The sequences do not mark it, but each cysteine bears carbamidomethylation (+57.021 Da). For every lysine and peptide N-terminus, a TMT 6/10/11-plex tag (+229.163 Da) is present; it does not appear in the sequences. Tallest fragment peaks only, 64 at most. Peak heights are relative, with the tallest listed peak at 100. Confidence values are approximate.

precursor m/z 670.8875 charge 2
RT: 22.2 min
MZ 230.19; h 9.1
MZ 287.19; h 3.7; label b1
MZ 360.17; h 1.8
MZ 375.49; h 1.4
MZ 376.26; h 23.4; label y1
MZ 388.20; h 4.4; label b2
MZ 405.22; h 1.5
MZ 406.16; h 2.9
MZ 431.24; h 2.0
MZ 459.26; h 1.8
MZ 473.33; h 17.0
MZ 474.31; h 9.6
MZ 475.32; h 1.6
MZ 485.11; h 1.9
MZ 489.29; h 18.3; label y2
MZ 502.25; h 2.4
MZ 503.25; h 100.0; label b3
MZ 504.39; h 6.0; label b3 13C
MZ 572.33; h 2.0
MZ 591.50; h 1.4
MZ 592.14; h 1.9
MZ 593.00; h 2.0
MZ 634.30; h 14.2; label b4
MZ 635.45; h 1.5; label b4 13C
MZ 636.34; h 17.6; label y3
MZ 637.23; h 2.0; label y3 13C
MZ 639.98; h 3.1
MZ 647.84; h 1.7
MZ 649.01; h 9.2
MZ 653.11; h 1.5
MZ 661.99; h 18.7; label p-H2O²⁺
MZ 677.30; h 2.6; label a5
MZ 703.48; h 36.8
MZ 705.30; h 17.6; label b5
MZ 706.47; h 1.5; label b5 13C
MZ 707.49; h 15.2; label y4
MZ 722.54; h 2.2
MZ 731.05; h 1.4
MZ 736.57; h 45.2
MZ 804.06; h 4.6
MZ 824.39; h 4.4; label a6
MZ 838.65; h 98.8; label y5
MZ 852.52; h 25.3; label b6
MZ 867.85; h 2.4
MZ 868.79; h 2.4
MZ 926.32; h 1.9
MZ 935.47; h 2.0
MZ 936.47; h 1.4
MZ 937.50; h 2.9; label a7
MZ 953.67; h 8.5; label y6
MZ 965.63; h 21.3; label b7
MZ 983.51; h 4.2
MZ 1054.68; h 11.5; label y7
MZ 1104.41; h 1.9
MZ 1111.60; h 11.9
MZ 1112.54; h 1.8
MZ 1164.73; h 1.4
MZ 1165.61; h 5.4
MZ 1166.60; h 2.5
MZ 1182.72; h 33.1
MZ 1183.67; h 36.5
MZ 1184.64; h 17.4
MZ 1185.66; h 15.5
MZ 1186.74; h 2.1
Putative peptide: GTDMAFLK
Confidence: 0.99
Also possible: none close
Mods: only the fixed ones | Calculated monoisotopic mass: 1339.7576 Da | Precursor error: +2.2 ppm | Explained intensity: 57% | Cleavages seen: 7 of 7 | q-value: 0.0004 | Organism: Homo sapiens | Precursor neutral mass: 1339.760 Da

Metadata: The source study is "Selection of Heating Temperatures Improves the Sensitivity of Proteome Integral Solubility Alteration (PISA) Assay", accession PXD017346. Sample: Homo sapiens. Lysates reduced (TCEP), alkylated (iodoacetamide), SP3 on-bead Lys-C/trypsin digestion, TMT labelling, pooling, high-pH reversed-phase fractionation into 24 fractions; LC-MS/MS with FAIMS on Orbitrap Fusion. Sample conditions: material: cell line lysate. Protease for the digest: trypsin. Peptides were fragmented with CID and the spectra were recorded on Orbitrap Fusion. Fragment tolerance: 0.5 m/z.